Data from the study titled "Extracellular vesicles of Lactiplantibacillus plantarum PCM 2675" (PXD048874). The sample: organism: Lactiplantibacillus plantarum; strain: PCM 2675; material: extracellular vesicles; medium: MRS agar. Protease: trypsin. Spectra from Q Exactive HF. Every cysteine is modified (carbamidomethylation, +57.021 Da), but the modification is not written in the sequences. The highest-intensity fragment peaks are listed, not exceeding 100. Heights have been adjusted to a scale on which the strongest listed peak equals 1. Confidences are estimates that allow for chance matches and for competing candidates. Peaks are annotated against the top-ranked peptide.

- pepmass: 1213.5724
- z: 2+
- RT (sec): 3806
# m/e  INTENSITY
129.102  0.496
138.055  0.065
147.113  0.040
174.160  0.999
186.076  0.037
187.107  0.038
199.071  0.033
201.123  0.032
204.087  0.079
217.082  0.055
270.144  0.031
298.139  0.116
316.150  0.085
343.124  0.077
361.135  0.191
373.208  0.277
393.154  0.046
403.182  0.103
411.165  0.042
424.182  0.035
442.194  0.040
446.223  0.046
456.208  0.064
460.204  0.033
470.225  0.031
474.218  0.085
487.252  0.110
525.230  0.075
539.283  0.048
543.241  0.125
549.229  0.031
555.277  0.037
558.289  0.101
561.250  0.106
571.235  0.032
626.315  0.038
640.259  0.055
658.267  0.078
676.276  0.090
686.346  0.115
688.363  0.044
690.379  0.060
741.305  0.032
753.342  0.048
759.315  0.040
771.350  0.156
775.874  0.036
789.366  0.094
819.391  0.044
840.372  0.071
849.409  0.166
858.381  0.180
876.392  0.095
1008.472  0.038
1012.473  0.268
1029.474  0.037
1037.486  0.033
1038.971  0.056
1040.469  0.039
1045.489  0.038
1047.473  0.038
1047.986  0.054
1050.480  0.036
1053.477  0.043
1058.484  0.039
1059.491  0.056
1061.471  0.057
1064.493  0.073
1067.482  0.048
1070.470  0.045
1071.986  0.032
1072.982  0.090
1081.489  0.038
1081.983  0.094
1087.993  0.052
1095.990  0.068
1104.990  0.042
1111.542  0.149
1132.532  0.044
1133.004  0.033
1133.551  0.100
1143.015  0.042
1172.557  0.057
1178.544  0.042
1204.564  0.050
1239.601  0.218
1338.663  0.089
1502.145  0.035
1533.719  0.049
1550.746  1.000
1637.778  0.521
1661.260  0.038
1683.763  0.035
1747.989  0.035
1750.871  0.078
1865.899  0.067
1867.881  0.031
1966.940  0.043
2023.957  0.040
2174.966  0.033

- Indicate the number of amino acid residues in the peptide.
  The peptide is 22 residues long.

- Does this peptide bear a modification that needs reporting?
  No, none to report.

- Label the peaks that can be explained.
  147.113  y1 +K
373.208  y3 +PE
487.252  y4 +N
558.289  y5 +A
686.346  y6 +Q
849.409  y7 +Y
1012.473  y8 +Y
1111.542  y9 +V
1239.601  y10 +Q
1338.663  y11 +V
1550.746  y13 +PD
775.874  y13^2
1637.778  y14 +S
819.391  y14^2
1750.871  y15 +L
1865.899  y16 +D
1966.940  y17 +T
2023.957  y18 +G
217.082  b2 +DT
316.150  b3 +V
403.182  b4 +S
460.204  b5 +G
561.250  b6 +T
676.276  b7 +D
789.366  b8 +L
876.392  b9 +S
129.102  y1-18
470.225  y4-17
1533.719  y13-17
199.071  b2-18
298.139  b3-18
442.194  b5-18
543.241  b6-18
658.267  b7-18
771.350  b8-18
858.381  b9-18
1070.470  b11-18
1204.564  precursor-18^2
187.107  internal VS
201.123  internal TV
361.135  internal SGTD
539.283  internal PDVQV

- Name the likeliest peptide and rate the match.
  DTVSGTDLSPDVQVYYQANPEK
Est. probability: 99%
Alternative assignments: nothing close

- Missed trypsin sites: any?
  None.

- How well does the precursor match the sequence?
  Theoretical m/z 1213.5715; mass error +0.7 ppm.